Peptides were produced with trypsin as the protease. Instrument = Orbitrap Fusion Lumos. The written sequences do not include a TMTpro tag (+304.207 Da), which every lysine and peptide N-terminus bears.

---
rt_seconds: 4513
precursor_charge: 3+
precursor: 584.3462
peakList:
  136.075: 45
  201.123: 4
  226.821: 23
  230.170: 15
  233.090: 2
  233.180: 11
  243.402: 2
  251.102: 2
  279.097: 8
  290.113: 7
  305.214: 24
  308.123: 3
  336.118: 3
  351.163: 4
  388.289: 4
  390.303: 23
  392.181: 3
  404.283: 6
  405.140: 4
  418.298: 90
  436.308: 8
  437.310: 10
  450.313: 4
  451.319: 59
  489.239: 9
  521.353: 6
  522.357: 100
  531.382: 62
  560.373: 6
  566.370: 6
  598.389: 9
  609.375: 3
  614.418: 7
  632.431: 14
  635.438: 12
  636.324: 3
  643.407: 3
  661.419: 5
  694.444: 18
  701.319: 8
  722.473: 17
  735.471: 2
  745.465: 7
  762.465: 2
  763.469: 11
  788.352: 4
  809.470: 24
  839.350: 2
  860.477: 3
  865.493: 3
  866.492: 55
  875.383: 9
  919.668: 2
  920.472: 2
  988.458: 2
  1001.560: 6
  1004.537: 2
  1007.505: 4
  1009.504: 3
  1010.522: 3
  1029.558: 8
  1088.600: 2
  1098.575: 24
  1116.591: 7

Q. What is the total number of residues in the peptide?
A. The peptide is 10 residues long.

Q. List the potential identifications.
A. IIYDGYSIAK
Probability correct: 99%

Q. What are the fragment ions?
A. 451.319: y1, 522.357: y2, 635.438: y3, 722.473: y4, 418.298: b1, 531.382: b2, 694.444: b3, 809.470: b4, 866.492: b5, 1029.558: b6, 1116.591: b7, 1098.575: b7-H2O, 390.303: a1, 1001.560: a6, 1088.600: a7, 201.123: internal SI, 233.090: internal YS-H2O, 251.102: internal YS, 279.097: internal YD, 290.113: internal GYS-H2O, 308.123: internal GYS, 336.118: internal YDG, 392.181: internal IYD, 136.075: Imm-Y, 305.214: cleaved tag
Likely also present: VVGTTQDFFK, charge 3, m/z 584.01; its peaks: 560.373: b3, 598.389: y2, 661.419: b4, 762.465: b5, 860.477: y4